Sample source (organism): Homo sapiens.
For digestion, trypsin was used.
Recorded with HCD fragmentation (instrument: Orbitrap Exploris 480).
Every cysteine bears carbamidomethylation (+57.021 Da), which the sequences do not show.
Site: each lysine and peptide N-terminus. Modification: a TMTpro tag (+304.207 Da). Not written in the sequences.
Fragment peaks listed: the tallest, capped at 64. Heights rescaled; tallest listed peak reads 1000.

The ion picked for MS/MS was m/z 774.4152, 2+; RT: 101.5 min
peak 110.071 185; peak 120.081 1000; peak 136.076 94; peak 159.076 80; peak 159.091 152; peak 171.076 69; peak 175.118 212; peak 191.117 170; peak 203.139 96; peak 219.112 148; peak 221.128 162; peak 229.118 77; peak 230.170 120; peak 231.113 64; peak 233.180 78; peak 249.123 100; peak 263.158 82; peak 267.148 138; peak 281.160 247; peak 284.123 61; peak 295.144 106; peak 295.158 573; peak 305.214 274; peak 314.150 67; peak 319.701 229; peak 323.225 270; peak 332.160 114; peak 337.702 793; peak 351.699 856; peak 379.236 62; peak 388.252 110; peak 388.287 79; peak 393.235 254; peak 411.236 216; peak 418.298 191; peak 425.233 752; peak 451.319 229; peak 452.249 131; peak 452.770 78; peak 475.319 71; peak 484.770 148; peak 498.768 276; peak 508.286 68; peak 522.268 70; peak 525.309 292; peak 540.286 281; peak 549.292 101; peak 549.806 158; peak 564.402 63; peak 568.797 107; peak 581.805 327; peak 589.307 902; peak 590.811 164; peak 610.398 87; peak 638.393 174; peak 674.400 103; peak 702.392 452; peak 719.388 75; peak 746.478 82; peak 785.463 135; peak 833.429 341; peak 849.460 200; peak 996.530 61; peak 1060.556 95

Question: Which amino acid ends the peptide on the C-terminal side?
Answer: Leucine or isoleucine, symbol L/I.

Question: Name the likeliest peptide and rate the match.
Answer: M(ox)HIFFTTFAL, 99%

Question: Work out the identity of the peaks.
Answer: 203.139 y2; 452.249 b1; 589.307 b2; 702.392 b3; 849.460 b4; 996.530 b5; 498.768 b5 2+; 549.292 b6 2+; 525.309 b2-CH4SO; 638.393 b3-CH4SO; 785.463 b4-CH4SO; 540.286 b6-H2O 2+; 590.811 b7-H2O 2+; 674.400 a3; 110.071 Imm-H; 120.081 Imm-F; 305.214 cleaved tag

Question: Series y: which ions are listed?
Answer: y2.